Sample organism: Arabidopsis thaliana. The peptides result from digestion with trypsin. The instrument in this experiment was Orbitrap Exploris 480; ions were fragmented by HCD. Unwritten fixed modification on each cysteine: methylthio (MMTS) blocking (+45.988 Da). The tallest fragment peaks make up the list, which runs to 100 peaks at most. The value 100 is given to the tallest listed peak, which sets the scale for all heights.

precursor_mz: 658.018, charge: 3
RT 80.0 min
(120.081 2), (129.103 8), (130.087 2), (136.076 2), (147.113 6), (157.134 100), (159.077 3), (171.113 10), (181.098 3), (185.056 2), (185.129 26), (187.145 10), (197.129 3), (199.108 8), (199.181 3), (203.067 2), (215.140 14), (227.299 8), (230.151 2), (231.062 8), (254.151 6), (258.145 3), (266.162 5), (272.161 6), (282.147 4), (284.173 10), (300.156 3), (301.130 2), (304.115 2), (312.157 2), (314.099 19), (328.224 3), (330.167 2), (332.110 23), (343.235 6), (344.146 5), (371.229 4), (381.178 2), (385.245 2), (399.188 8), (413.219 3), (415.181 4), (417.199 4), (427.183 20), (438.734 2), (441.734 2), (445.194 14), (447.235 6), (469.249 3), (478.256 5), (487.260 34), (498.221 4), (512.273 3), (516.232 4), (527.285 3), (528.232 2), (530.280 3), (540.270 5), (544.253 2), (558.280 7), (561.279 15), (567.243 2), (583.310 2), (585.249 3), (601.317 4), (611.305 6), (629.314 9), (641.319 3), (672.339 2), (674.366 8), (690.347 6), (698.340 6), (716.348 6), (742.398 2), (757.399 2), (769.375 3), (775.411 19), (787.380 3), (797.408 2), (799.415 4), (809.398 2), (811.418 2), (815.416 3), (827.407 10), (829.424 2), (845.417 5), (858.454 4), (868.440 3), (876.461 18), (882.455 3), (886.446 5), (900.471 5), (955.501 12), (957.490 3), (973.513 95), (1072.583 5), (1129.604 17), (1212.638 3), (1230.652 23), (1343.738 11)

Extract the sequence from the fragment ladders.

Precursor: m/z 658.018; charge: 3+; neutral mass: 1971.032 Da.

The y ions, taken from the C-terminus, build up from water plus a proton (19.018):
y1 147.113: +128.095 = K
y2 284.173: +137.060 = H
y3 447.235: +163.062 = Y
y4 561.279: +114.044 = N
y5 674.366: +113.087 = L/I
y6 775.411: +101.045 = T
y7 876.461: +101.050 = T
y8 973.513: +97.052 = P
y9 1072.583: +99.070 = V
y10 1129.604: +57.021 = G
y11 1230.652: +101.048 = T
y12 1343.738: +113.086 = L/I
From the final y ion to the full peptide (MH+): 628.30 = a gap that this step does not resolve

b series | from N-terminus | start H+ (1.007):
b2 185.129: +184.122 = maybe A + L/I; order not shown
b3 300.156: +115.027 = perhaps D
b4 415.181: +115.025 = D
b5 516.232: +101.051 = T
b6 629.314: +113.082 = L/I
b7 742.398: +113.084 = L/I
b9 900.471: +158.073 = maybe A + S, or G + T; order not shown

Sequence with mass gaps: <gap 184.122><gap 115.027>DTLLTGVPTTLNYHK. Each L may be isoleucine.

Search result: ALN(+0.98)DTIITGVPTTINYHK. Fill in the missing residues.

AL weighs 184.121, for the gap of 184.122.
N(+0.98) weighs 115.027, for the gap of 115.027.
Total: 1971.031 Da calculated, 1971.032 Da from the precursor.

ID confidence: confident, 99%
Peaks accounted for: 129.103 y1-H2O | 130.087 y1-NH3 | 136.076 immonium Y | 147.113 y1 | 157.134 a2 | 159.077 TG internal | 171.113 PT-CO internal | 181.098 PT-H2O internal | 185.129 b2 | 187.145 TI-CO internal | 197.129 VP internal | 199.108 PT internal | 203.067 N(+0.98)D-CO internal | 215.140 TI internal | 231.062 N(+0.98)D internal | 254.151 GVP internal | 258.145 TGV internal | 266.162 y2-H2O | 272.161 a3 | 282.147 b3-H2O | 284.173 y2 | 300.156 b3 | 301.130 YH internal | 312.157 DTI-H2O internal | 314.099 N(+0.98)DT-H2O internal | 328.224 TII internal | 330.167 DTI internal | 332.110 N(+0.98)DT internal | 344.146 LN(+0.98)D internal | 371.229 ITGV internal | 385.245 IITG internal | 415.181 b4 | 438.734 y7^2 | 445.194 LN(+0.98)DT internal | 447.235 y3 | 478.256 y8-H2O^2 | 487.260 y8^2 | 498.221 b5-H2O | 516.232 b5 | 527.285 PTTIN internal | 544.253 y4-NH3 | 561.279 y4 | 601.317 a6 | 611.305 b6-H2O | 629.314 b6 | 674.366 y5 | 690.347 PTTINY internal | 742.398 b7 | 757.399 y6-H2O | 775.411 y6 | 858.454 y7-H2O | 876.461 y7 | 882.455 b9-H2O | 900.471 b9 | 955.501 y8-H2O | 973.513 y8 | 1072.583 y9 | 1129.604 y10 | 1212.638 y11-H2O | 1230.652 y11 | 1343.738 y12